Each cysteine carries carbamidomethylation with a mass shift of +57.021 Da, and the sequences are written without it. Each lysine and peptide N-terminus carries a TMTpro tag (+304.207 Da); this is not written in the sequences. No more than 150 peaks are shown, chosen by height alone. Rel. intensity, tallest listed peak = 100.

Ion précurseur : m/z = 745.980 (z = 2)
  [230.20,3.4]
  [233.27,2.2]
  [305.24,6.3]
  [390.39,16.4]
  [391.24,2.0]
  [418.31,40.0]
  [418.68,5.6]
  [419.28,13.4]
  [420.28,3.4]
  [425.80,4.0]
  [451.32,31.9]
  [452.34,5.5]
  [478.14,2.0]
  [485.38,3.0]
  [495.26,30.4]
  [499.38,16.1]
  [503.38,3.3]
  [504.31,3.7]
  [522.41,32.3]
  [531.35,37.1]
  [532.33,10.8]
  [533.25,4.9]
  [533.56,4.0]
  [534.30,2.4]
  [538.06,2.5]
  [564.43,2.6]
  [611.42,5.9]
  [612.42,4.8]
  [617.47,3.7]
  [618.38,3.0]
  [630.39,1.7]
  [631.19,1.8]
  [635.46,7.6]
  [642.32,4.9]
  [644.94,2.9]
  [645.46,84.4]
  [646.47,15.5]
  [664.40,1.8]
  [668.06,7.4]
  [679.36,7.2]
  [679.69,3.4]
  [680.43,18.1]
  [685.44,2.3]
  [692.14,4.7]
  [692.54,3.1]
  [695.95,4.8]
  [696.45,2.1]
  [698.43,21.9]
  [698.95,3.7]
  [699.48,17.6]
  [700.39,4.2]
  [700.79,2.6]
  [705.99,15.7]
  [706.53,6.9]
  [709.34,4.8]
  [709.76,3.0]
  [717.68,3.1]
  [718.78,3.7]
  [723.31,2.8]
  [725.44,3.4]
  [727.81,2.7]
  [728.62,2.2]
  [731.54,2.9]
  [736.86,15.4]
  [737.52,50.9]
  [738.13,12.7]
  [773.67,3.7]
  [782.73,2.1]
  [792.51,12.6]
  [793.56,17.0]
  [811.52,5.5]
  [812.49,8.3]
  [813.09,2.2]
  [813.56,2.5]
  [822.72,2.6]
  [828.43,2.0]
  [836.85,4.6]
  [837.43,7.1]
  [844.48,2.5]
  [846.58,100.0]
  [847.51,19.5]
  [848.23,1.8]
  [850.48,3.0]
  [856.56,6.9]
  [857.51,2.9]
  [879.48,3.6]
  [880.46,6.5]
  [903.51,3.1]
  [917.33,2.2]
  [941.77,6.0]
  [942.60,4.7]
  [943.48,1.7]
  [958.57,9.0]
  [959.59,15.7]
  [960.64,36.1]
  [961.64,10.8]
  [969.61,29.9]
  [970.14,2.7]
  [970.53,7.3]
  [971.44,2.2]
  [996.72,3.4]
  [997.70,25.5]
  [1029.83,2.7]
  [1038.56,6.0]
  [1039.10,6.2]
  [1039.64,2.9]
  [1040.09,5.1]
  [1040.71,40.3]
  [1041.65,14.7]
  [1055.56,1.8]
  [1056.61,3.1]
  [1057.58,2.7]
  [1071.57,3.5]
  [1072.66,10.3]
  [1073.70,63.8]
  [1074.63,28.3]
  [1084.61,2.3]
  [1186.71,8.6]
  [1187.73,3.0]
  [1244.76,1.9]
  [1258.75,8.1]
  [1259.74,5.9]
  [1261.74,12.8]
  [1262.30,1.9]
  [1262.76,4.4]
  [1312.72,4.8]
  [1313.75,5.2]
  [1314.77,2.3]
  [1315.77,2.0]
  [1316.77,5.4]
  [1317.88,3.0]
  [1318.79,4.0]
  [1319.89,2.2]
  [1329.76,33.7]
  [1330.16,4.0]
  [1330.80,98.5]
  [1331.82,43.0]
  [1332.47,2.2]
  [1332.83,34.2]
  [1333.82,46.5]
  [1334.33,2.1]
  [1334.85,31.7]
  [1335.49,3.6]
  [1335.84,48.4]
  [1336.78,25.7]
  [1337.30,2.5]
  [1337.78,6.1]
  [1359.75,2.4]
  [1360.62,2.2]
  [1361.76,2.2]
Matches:
- LLNPNIAK 99%
Modified residues: only the fixed ones
Protein: Uridine phosphorylase 1 (UPP1, Q16831)
Peak annotations: 390.39 is a1; 418.31 is b1; 451.32 is y1; 452.34 is y1 isotope; 503.38 is a2; 522.41 is y2; 531.35 is b2; 532.33 is b2 isotope; 635.46 is y3; 645.46 is b3; 646.47 is b3 isotope; 725.44 is b4-NH3; 736.86 is p-H2O²⁺; 846.58 is y5; 847.51 is y5 isotope; 856.56 is b5; 857.51 is b5 isotope; 960.64 is y6; 961.64 is y6 isotope; 969.61 is b6; 1040.71 is b7; 1041.65 is b7 isotope; 1073.70 is y7; 1074.63 is y7 isotope

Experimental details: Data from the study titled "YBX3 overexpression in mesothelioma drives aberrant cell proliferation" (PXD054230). The sample derives from Homo sapiens. The sample: material: cultured cells; mixed conditions: mesothelioma patient-derived cell lines 7T, 8T, 13T and healthy primary control cells. Protease for the digest: trypsin. Run on Orbitrap Fusion Lumos, fragmented with CID. Fragments were measured at unit resolution, so match them within 0.5 m/z.